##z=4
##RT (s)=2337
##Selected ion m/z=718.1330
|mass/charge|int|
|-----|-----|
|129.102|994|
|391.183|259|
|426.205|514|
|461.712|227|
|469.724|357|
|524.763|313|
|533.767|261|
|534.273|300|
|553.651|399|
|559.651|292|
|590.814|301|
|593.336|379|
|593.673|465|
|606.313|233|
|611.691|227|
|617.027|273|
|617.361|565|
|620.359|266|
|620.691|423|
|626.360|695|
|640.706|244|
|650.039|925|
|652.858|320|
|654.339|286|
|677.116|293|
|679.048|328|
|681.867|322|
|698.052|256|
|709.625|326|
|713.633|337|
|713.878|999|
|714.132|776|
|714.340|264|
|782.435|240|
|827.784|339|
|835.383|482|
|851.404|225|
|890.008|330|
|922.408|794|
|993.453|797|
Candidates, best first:
1. DRLAEEHSKLQKKLTVASGGDSKKDE (prob. 99%)
Mods: none; Formula: C120H205N37O44; Monoisotopic mass: 2868.4941 Da; Mass error: +3.1 ppm; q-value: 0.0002; Protein match: Endoplasmic reticulum transmembrane protein (LOC113502117, A0A7E5WF20); Organism: Trichoplusia ni; Measured neutral mass: 2868.503 Da; Order taken from the database: D1-E6, L10-Q11, G20-D21, S22-K23, K24-E26
Marked peaks: y3 at 391.183 | y5 at 606.313 | y8 at 835.383 | y9 at 922.408 | y9++ at 461.712 | y10 at 993.453 | b6 at 714.340 | b7 at 851.404 | b7++ at 426.205 | b8++ at 469.724 | b9++ at 533.767 | b11++ at 654.339 | b13++ at 782.435 | b14+++ at 559.651 | b15+++ at 593.336 | b16+++ at 626.360 | b17+++ at 650.039 | b18+++ at 679.048 | b19+++ at 698.052 | b9-H2O++ at 524.763 | prec-H2O++++ at 713.633 | prec-NH3++++ at 713.878 | b9++ 13C at 534.273 | b15+++ 13C at 593.673 | prec-NH3++++ 13C at 714.132

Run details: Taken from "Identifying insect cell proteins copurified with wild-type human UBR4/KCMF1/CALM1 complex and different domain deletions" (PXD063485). Material from Trichoplusia ni was analysed. Recorded for this sample: strain: High Five cells; material: purified recombinant human UBR4/KCMF1/CALM1 complex with copurified insect proteins; extract: HisTrap affinity and size-exclusion purification. Peptides were produced with Asp-N as the protease. Mass spectrometer Orbitrap Exploris 480, fragmentation HCD.